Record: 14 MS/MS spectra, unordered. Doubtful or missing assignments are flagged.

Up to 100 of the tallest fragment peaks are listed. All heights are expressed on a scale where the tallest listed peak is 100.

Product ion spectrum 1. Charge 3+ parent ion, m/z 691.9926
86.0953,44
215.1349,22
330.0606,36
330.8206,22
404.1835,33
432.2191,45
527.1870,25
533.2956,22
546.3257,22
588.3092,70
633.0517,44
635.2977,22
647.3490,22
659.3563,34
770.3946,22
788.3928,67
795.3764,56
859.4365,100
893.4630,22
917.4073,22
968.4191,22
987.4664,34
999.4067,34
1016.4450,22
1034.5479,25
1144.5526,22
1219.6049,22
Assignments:
mz,ion
404.1835,y3 +NN[Deamidated]R
588.3092,y5 +AL
659.3563,y6 +A
788.3928,y7 +E
859.4365,y8 +A
987.4664,y9 +Q
1016.4450,b9
999.4067,b9-17
86.0953,L/I immonium
Best match: DDSNGWDLLAQAEAALNN[Deamidated]R
Confidence in the match: 60%
Not ruled out: DDSNGWDLLAQAEAALN[Deamidated]NR (confidence 30%)
The site of the modification is ambiguous.
Protein match: Beta-barrel assembly-enhancing protease (bepA, Q8XAD2)

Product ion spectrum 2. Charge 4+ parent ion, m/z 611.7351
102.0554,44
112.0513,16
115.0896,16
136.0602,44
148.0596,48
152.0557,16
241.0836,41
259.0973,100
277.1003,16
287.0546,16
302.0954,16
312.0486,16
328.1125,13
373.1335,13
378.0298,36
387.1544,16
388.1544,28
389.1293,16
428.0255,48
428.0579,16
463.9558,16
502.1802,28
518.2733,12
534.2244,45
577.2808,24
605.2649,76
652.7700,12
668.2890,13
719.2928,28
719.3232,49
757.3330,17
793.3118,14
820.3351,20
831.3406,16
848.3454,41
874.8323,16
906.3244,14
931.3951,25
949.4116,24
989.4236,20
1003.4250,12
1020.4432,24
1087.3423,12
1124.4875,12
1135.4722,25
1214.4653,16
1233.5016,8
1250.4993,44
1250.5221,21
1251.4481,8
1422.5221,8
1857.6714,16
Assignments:
mz,ion
148.0596,y1 +E
277.1003,y2 +E
534.2244,b4
605.2649,b5 +A
719.3232,b6 +N
848.3454,b7 +E
949.4116,b8 +T
1020.4432,b9 +A
1135.4722,b10 +D
1250.4993,b11 +D
259.0973,y2-18
831.3406,b7-17
931.3951,b8-18
1003.4250,b9-17
373.1335,internal-ADDA
387.1544,internal-DAEA
389.1293,internal-GDSE
102.0554,E immonium
Best match: RDDFANETADDAEAGDSEEEEE
Confidence in the match: 90%
Not ruled out: -
Cleavages seen: 10 of 21
Protein match: Small ribosomal subunit protein bS6 (rpsF, P02358)
Specificity: one end was not made by the enzyme
Stretches of unproven order: R1-F4, A12-E20

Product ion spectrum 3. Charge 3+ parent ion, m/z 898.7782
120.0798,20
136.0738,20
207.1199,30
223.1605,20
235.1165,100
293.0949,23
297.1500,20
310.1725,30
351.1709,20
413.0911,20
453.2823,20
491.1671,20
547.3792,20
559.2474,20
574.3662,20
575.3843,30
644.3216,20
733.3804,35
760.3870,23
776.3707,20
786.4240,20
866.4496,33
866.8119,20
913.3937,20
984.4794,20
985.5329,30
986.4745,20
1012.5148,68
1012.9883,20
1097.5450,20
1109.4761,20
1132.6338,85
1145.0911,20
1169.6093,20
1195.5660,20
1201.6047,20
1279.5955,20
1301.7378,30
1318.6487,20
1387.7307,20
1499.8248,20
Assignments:
mz,ion
1318.6487,y12
1145.0911,y22(2+)
1201.6047,y23(2+) +L
1195.5660,b23-17(2+)
136.0738,Y immonium
Best match: YELGTAYGHIALSVDNAAEACEKIR
Confidence in the match: 55%
Not ruled out: other (confidence 45%)

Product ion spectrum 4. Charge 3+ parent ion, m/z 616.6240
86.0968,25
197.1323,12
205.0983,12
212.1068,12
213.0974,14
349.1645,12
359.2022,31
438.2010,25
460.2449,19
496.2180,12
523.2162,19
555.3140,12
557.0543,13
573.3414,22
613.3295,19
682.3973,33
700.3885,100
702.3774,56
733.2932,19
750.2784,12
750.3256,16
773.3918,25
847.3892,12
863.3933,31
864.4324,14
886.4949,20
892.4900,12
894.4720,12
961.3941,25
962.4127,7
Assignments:
mz,ion
359.2022,y3 +PDK
460.2449,y4 +T
702.3774,y6 +EI
773.3918,y7 +A
886.4949,y8 +L
205.0983,b2 +FG
496.2180,b5 +GYA
961.3941,b9
555.3140,y5-18
750.3256,b8-98
863.3933,b9-98
86.0968,L/I immonium
Best match: FGGYAQS[Phospho]GLLAEITPDK via the M+1 peak
Confidence in the match: 80%
Not ruled out: FGGY[Phospho]AQSGLLAEITPDK via the M+1 peak (confidence 10%)
The site of the modification is ambiguous.
Protein match: Maltose/maltodextrin-binding periplasmic protein (malE, P0AEY0)

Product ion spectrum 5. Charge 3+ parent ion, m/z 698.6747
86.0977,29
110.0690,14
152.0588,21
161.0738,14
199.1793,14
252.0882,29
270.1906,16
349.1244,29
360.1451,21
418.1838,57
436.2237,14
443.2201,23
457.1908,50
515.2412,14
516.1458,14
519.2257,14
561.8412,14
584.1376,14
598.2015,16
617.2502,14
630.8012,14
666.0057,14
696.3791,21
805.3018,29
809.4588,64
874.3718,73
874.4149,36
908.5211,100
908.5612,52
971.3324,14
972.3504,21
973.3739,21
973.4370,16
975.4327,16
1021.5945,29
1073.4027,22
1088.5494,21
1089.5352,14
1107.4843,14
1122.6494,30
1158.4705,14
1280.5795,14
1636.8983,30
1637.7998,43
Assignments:
mz,ion
360.1451,y3 +PED
457.1908,y4 +P
972.3504,y8
1073.4027,y9 +T
696.3791,b8
809.4588,b9 +I
908.5211,b10 +V
1021.5945,b11 +I
1122.6494,b12 +T
1637.7998,b16
874.3718,y8-98
975.4327,y9-98
1636.8983,b17-98
666.0057,parent-98(3+)
86.0977,L/I immonium
110.0690,H immonium
Best match: KGGPLADGIVITPS[Phospho]HNPPED
Confidence in the match: 90%
Not ruled out: -
Cleavages seen: 7 of 19
Protein match: Phosphoglucomutase (pgm, P36938)
Specificity: one end was not made by the enzyme
Stretches of unproven order: K1-G8, P13-N16, P18-D20

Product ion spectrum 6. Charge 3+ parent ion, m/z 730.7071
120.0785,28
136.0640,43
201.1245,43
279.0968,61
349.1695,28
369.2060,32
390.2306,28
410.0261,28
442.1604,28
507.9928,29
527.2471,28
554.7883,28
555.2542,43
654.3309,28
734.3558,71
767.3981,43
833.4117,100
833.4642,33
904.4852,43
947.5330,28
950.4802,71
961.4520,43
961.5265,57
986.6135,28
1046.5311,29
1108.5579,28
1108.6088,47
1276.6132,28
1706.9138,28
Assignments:
mz,ion
734.3558,y6
833.4117,y7 +V
1108.5579,y10 +FGA
279.0968,b2 +YD
442.1604,b3 +Y
555.2542,b4 +I
767.3981,b6 +IV
950.4802,b9-18
527.2471,a4
120.0785,F immonium
Best match: YDYIIVGSGLFGAVC[Carbamidomethyl]ANELK via the M+1 peak
Confidence in the match: 90%
Not ruled out: -
Cleavages seen: 7 of 19
Protein match: UDP-galactopyranose mutase (glf, P37747)
Stretches of unproven order: Y1-D2, I5-V6, G7-L10, F11-A13, C15-K20

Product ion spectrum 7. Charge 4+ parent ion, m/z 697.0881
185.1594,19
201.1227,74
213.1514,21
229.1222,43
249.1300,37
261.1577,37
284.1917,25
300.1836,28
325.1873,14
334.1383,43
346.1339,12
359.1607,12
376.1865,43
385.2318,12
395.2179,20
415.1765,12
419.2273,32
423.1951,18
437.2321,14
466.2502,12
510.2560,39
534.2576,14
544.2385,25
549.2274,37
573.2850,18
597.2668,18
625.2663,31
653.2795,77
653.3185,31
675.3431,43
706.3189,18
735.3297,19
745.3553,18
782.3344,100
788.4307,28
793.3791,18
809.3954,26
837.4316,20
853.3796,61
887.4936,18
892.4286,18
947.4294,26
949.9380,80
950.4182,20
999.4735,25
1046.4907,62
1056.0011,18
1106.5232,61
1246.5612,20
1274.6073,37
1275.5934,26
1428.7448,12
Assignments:
mz,ion
261.1577,y2 +NK
653.2795,y5 +SW[Trp->Kynurenin]D
782.3344,y6 +E
853.3796,y7 +A
1106.5232,y10 +PGV
1274.6073,y12 +PA
949.9380,y18(2+)
999.4735,y19(2+) +V
1056.0011,y20(2+) +L
229.1222,b2 +DL
376.1865,b3 +F
675.3431,b6 +EGL
788.4307,b7 +L
887.4936,b8 +V
359.1607,y3-17
549.2274,y4-17
544.2385,b5-18
201.1227,a2
325.1873,internal-APGV
Best match: DLFEGLLVSDLDGHPAPGVAESW[Trp->Kynurenin]DNK
Confidence in the match: 40%
Not ruled out: other (confidence 60%)

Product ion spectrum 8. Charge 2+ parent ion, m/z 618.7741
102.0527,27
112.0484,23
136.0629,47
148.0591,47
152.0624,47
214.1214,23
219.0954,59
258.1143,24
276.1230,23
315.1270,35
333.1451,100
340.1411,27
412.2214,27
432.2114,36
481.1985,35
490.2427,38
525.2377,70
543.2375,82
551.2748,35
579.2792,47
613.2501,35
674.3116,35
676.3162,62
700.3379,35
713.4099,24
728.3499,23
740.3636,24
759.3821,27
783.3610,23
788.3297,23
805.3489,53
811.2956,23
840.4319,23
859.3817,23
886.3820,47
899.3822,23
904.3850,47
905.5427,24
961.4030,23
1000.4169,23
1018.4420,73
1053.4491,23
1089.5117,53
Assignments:
mz,ion
148.0591,y1 +E
219.0954,y2 +A
276.1230,y3 +G
333.1451,y4 +G
432.2114,y5 +V
579.2792,y6 +F
315.1270,b3 +EGQ
543.2375,b5 +N[Deamidated]L
805.3489,b7 +DF
1018.4420,b10 +VGG
525.2377,b5-18
886.3820,b8-18
Best match: EGQN[Deamidated]LDFVGGAE
Confidence in the match: 75%
Not ruled out: EGQ[Deamidated]NLDFVGGAE (confidence 20%)
The site of the modification is ambiguous.
Protein match: Large ribosomal subunit protein uL23 (rplW, P0ADZ2)

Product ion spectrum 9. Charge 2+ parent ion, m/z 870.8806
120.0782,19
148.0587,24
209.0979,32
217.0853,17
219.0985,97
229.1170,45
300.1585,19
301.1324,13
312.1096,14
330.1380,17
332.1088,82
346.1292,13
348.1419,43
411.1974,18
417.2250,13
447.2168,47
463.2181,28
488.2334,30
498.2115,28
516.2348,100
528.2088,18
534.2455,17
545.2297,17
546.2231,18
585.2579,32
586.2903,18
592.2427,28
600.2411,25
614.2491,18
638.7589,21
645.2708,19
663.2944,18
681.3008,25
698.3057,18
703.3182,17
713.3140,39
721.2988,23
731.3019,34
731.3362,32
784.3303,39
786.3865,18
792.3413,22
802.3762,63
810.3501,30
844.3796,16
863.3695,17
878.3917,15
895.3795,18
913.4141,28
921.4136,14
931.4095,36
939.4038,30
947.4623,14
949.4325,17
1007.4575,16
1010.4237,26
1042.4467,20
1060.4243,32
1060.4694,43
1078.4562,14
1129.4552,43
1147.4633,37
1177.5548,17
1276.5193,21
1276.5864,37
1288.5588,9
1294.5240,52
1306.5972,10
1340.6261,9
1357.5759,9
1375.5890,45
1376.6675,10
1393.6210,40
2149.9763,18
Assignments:
mz,ion
148.0587,y1 +E
219.0985,y2 +A
348.1419,y3 +E
447.2168,y4 +V
681.3008,y6 +SF
810.3501,y7 +E
939.4038,y8 +E
1010.4237,y9 +A
217.0853,b2 +SQ[Deamidated]
332.1088,b3 +D
516.2348,b5 +LA
931.4095,b9
1060.4243,b10 +E
1147.4633,b11 +S
1294.5240,b12 +F
1393.6210,b13 +V
663.2944,y6-18
792.3413,y7-18
498.2115,b5-18
585.2579,b6-18
713.3140,b7-18
1042.4467,b10-18
1129.4552,b11-18
1276.5193,b12-18
1375.5890,b13-18
488.2334,a5
229.1170,internal-DL
300.1585,internal-DLA
463.2181,internal-ESFV
120.0782,F immonium
Best match: SQ[Deamidated]DLASQAEESFVEAE
Confidence in the match: 95%
Not ruled out: -
Cleavages seen: 12 of 15
Protein match: Small ribosomal subunit protein uS2 (rpsB, P0A7V2)
Stretches of unproven order: S1-Q2, L4-A5, S6-Q7

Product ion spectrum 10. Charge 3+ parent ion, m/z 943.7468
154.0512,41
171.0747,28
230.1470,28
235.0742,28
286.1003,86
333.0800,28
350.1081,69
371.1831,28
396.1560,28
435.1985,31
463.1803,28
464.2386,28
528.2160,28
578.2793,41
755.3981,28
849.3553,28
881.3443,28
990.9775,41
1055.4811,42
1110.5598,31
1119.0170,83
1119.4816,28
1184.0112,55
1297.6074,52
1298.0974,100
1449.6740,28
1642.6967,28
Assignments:
mz,ion
464.2386,y4
578.2793,y5 +N
1055.4811,y17(2+)
1119.4816,y18(2+) +Q
1184.0112,y19(2+) +E
1298.0974,y21(2+) +DL
235.0742,b2 +SM[Oxidation]
350.1081,b3 +D
463.1803,b4 +L
230.1470,y2-18
Best match: SM[Oxidation]DLEQEC[Carbamidomethyl]EQLREELN[Deamidated]ETNSETK
Confidence in the match: 40%
Not ruled out: SM[Oxidation]DLEQEC[Carbamidomethyl]EQ[Deamidated]LREELNETNSETK (confidence 25%); SM[Oxidation]DLEQEC[Carbamidomethyl]EQLREELNETNSETK via the M+1 peak (confidence 5%); SM[Oxidation]DLEQEC[Carbamidomethyl]EQLREELNETN[Deamidated]SETK (confidence 5%); other (confidence 25%)

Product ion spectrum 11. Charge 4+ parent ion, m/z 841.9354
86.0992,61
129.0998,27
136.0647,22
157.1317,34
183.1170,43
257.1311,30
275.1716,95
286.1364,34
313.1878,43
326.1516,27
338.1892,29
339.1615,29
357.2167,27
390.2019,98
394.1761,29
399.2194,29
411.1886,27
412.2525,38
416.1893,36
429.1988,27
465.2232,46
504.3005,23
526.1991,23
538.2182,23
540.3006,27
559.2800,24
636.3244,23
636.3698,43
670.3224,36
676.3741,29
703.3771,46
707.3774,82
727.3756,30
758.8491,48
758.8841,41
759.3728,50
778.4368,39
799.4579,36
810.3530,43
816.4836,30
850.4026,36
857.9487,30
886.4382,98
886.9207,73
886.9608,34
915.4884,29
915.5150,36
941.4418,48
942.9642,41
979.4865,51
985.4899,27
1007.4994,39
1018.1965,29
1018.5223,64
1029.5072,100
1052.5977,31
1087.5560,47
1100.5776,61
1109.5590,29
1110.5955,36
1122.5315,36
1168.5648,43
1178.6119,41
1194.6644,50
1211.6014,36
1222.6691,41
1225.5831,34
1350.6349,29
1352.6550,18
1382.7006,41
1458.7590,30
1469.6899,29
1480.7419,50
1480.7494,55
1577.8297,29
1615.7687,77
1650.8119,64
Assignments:
mz,ion
275.1716,y3 +AGK
390.2019,y4 +D
636.3244,y6 +FV
707.3774,y7 +A
1029.5072,y11
758.8491,y15(2+)
1615.7687,y16 +V
886.4382,y18(2+) +GV
942.9642,y19(2+) +I
1007.4994,y20(2+) +E
1225.5831,y24(2+)
1018.1965,y29(3+)
313.1878,b3 +IAQ
412.2525,b4 +V
703.3771,b6 +QY
915.5150,b8 +LV
1052.5977,b9 +H
676.3741,b12(2+) +GLE
1211.6014,y13-17
670.3224,y14-17(2+)
157.1317,a2
429.1988,internal-GLEE
86.0992,L/I immonium
1018.5223,y29(3+) iso1
Best match: IAQVQYLVHGLEEIGVVC[Carbamidomethyl]QQAGGHAAFVDAGK
Confidence in the match: 40%
Not ruled out: other (confidence 60%)

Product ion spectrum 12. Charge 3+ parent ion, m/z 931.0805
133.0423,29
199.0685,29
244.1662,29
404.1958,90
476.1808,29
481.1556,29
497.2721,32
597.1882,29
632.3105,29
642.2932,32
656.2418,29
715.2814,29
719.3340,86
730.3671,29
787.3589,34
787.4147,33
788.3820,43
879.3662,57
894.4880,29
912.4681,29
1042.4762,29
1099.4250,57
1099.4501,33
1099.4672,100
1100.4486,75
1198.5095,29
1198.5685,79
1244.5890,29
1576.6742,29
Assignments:
mz,ion
244.1662,y2 +PK
404.1958,y3 +C[Carbamidomethyl]
632.3105,y5 +EV
719.3340,y6 +S
879.3662,y7 +C[Carbamidomethyl]
1099.4501,y9 +GY
1198.5095,y10 +V
912.4681,b9
1576.6742,b14-17
476.1808,internal-C[Carbamidomethyl]SEV
133.0423,C(cam) immonium
Best match: AQLNSQNGVWSC[Carbamidomethyl]TFVGYC[Carbamidomethyl]SEVC[Carbamidomethyl]PK
Confidence in the match: 90%
Not ruled out: -
Cleavages seen: 8 of 23
Protein match: Fumarate reductase iron-sulfur subunit (frdB, P0AC49)
Specificity: one end was not made by the enzyme
Stretches of unproven order: A1-V9, W10-F14, G16-Y17, E20-V21, P23-K24

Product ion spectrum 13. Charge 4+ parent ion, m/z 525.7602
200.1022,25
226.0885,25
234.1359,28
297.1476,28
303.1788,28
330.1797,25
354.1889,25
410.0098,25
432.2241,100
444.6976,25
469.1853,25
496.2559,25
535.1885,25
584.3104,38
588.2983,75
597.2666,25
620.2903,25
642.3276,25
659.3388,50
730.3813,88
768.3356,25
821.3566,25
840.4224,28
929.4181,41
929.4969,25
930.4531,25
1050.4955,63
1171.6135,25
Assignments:
mz,ion
303.1788,y2 +QR
432.2241,y3 +E
588.2983,y5 +GV
659.3388,y6 +A
330.1797,y6(2+)
730.3813,y7 +A
929.4969,y9 +AQ
1171.6135,y11 +IE
642.3276,y6-17
840.4224,y8-18
768.3356,b9-18
200.1022,internal-AQ
Best match: AATAGNGNEAAIEAQAAGVEQR via the M+1 peak
Confidence in the match: 85%
Not ruled out: other (confidence 15%)
Cleavages seen: 7 of 21
Protein match: Fumarate reductase flavoprotein subunit (frdA, P00363)
Stretches of unproven order: A1-A11, I12-E13, A14-Q15, G18-V19, Q21-R22

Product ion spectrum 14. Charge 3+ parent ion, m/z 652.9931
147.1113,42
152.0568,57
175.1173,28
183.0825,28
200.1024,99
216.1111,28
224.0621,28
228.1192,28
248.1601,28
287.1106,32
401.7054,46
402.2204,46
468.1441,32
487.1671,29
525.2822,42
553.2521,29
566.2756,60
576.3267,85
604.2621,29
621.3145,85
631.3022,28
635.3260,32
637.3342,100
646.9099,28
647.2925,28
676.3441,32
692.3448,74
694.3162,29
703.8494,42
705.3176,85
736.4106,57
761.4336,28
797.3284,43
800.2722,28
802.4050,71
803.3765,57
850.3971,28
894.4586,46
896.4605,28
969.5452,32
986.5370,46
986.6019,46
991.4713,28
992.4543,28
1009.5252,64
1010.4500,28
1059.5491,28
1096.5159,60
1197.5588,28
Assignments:
mz,ion
147.1113,y1 +K
248.1601,y2 +T
637.3342,y5 +AW[Trp->Kynurenin]Q
736.4106,y6 +V
894.4586,y8 +GT
1096.5159,y10 +SD
1197.5588,y11 +T
200.1024,b2 +AQ
991.4713,y9-18
992.4543,y9-17
647.2925,y12-18(2+)
703.8494,y13-18(2+)
Best match: AQVYALNTSDGTVAW[Trp->Kynurenin]QTK
Confidence in the match: 40%
Not ruled out: other (confidence 60%)

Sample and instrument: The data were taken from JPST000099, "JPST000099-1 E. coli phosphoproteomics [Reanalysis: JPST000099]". Taxon: Escherichia coli. Cleaved with trypsin. Data acquired on TripleTOF 5600.